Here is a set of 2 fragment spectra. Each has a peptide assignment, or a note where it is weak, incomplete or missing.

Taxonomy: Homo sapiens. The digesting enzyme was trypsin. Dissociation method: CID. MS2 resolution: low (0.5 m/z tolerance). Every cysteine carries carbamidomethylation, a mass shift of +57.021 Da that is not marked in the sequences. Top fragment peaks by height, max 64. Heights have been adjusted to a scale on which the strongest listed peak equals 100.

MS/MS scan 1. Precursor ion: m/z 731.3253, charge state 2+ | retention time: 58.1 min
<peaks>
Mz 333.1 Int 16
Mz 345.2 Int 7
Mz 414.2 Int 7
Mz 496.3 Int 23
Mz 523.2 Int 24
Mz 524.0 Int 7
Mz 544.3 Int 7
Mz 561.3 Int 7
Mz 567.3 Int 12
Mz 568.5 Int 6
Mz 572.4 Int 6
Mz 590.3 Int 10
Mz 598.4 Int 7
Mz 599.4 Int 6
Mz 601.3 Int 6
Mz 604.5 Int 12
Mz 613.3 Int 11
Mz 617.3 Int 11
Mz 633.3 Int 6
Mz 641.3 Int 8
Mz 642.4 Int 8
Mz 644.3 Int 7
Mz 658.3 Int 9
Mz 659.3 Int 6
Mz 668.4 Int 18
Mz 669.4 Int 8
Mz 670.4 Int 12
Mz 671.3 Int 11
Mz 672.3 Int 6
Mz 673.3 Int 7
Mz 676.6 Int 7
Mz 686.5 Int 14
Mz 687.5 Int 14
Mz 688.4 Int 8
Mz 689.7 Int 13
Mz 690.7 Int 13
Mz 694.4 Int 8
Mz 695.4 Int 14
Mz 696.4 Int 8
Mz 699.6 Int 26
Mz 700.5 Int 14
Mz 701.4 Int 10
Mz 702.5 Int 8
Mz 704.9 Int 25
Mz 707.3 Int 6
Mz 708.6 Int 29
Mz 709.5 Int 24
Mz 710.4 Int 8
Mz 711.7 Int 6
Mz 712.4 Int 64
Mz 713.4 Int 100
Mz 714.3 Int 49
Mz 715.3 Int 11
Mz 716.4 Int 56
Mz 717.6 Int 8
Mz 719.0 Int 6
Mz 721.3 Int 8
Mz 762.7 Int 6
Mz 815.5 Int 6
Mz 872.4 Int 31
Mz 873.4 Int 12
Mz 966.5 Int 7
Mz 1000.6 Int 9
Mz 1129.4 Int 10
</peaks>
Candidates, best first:
1. [Formyl]-FASQQGM[Oxidation]TAYGTR	30%
2. FAS[Formyl]QQGM[Oxidation]TAYGTR	10%
3. anything else	60%
Measured neutral mass: 1460.636 Da
Interpreted peaks, assuming the first:
<peaks>
Mz 333.1 Int 16 = y3+
Mz 345.2 Int 7 = none
Mz 414.2 Int 7 = none
Mz 496.3 Int 23 = y4+
Mz 523.2 Int 24 = none
Mz 524.0 Int 7 = none
Mz 544.3 Int 7 = none
Mz 561.3 Int 7 = none
Mz 567.3 Int 12 = y5+
Mz 568.5 Int 6 = none
Mz 572.4 Int 6 = b5-H2O+
Mz 590.3 Int 10 = b5+
Mz 598.4 Int 7 = none
Mz 599.4 Int 6 = none
Mz 601.3 Int 6 = none
Mz 604.5 Int 12 = none
Mz 613.3 Int 11 = none
Mz 617.3 Int 11 = none
Mz 633.3 Int 6 = none
Mz 641.3 Int 8 = none
Mz 642.4 Int 8 = none
Mz 644.3 Int 7 = none
Mz 658.3 Int 9 = none
Mz 659.3 Int 6 = none
Mz 668.4 Int 18 = y6+
Mz 669.4 Int 8 = y6+ isotope
Mz 670.4 Int 12 = none
Mz 671.3 Int 11 = none
Mz 672.3 Int 6 = none
Mz 673.3 Int 7 = none
Mz 676.6 Int 7 = none
Mz 686.5 Int 14 = none
Mz 687.5 Int 14 = none
Mz 688.4 Int 8 = none
Mz 689.7 Int 13 = none
Mz 690.7 Int 13 = none
Mz 694.4 Int 8 = none
Mz 695.4 Int 14 = none
Mz 696.4 Int 8 = none
Mz 699.6 Int 26 = none
Mz 700.5 Int 14 = none
Mz 701.4 Int 10 = none
Mz 702.5 Int 8 = none
Mz 704.9 Int 25 = none
Mz 707.3 Int 6 = none
Mz 708.6 Int 29 = none
Mz 709.5 Int 24 = none
Mz 710.4 Int 8 = none
Mz 711.7 Int 6 = none
Mz 712.4 Int 64 = none
Mz 713.4 Int 100 = none
Mz 714.3 Int 49 = none
Mz 715.3 Int 11 = none
Mz 716.4 Int 56 = none
Mz 717.6 Int 8 = none
Mz 719.0 Int 6 = none
Mz 721.3 Int 8 = none
Mz 762.7 Int 6 = none
Mz 815.5 Int 6 = y7+
Mz 872.4 Int 31 = y8+
Mz 873.4 Int 12 = y8+ isotope
Mz 966.5 Int 7 = b9+
Mz 1000.6 Int 9 = y9+
Mz 1129.4 Int 10 = b10+
</peaks>

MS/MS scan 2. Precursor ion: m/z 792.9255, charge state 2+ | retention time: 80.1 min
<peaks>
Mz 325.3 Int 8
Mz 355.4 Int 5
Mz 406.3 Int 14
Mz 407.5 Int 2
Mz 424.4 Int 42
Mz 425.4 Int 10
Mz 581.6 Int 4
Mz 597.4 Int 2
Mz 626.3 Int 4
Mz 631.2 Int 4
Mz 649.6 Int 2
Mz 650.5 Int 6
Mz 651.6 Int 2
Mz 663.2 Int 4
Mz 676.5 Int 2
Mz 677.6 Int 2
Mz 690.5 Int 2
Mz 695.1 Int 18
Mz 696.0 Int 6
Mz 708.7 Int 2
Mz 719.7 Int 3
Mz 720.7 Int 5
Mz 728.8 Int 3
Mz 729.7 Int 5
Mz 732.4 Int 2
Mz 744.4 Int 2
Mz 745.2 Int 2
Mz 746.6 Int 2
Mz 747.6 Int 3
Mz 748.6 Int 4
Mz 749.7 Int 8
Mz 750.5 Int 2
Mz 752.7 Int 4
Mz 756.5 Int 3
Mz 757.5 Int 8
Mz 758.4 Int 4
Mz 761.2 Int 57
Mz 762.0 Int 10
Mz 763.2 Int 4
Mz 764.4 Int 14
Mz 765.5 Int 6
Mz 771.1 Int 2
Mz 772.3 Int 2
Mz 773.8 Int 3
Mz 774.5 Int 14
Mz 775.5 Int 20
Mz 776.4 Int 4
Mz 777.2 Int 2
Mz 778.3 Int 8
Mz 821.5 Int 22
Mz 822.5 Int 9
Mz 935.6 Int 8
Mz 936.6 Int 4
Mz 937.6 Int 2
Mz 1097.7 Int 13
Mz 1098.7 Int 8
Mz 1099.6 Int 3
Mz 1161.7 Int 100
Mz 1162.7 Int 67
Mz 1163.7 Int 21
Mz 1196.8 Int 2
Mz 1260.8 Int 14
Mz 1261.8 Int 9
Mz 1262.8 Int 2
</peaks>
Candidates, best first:
1. PVKVPENPPSM[Oxidation]VFK	90%
2. PVKVPENP[Oxidation]PSMVFK	10%
Source protein: Transgelin (TAGLN, Q01995); Measured neutral mass: 1583.836 Da; Residues whose order the peaks leave open: P1-V2, P5-E6, P8-K14
Interpreted peaks, assuming the first:
<peaks>
Mz 325.3 Int 8 = b3+
Mz 355.4 Int 5 = none
Mz 406.3 Int 14 = b4-H2O+
Mz 407.5 Int 2 = none
Mz 424.4 Int 42 = b4+
Mz 425.4 Int 10 = b4+ isotope
Mz 581.6 Int 4 = y10++
Mz 597.4 Int 2 = none
Mz 626.3 Int 4 = none
Mz 631.2 Int 4 = none
Mz 649.6 Int 2 = none
Mz 650.5 Int 6 = b6+
Mz 651.6 Int 2 = b6+ isotope
Mz 663.2 Int 4 = none
Mz 676.5 Int 2 = none
Mz 677.6 Int 2 = none
Mz 690.5 Int 2 = none
Mz 695.1 Int 18 = y12++
Mz 696.0 Int 6 = none
Mz 708.7 Int 2 = none
Mz 719.7 Int 3 = none
Mz 720.7 Int 5 = none
Mz 728.8 Int 3 = none
Mz 729.7 Int 5 = none
Mz 732.4 Int 2 = none
Mz 744.4 Int 2 = none
Mz 745.2 Int 2 = none
Mz 746.6 Int 2 = b7-H2O+
Mz 747.6 Int 3 = b7-NH3+
Mz 748.6 Int 4 = none
Mz 749.7 Int 8 = none
Mz 750.5 Int 2 = none
Mz 752.7 Int 4 = none
Mz 756.5 Int 3 = none
Mz 757.5 Int 8 = none
Mz 758.4 Int 4 = none
Mz 761.2 Int 57 = none
Mz 762.0 Int 10 = none
Mz 763.2 Int 4 = none
Mz 764.4 Int 14 = b7+
Mz 765.5 Int 6 = b7+ isotope
Mz 771.1 Int 2 = none
Mz 772.3 Int 2 = none
Mz 773.8 Int 3 = none
Mz 774.5 Int 14 = none
Mz 775.5 Int 20 = none
Mz 776.4 Int 4 = none
Mz 777.2 Int 2 = none
Mz 778.3 Int 8 = none
Mz 821.5 Int 22 = y7+
Mz 822.5 Int 9 = y7+ isotope
Mz 935.6 Int 8 = y8+
Mz 936.6 Int 4 = y8+ isotope
Mz 937.6 Int 2 = none
Mz 1097.7 Int 13 = none
Mz 1098.7 Int 8 = none
Mz 1099.6 Int 3 = none
Mz 1161.7 Int 100 = y10+
Mz 1162.7 Int 67 = y10+ isotope
Mz 1163.7 Int 21 = none
Mz 1196.8 Int 2 = none
Mz 1260.8 Int 14 = y11+
Mz 1261.8 Int 9 = y11+ isotope
Mz 1262.8 Int 2 = none
</peaks>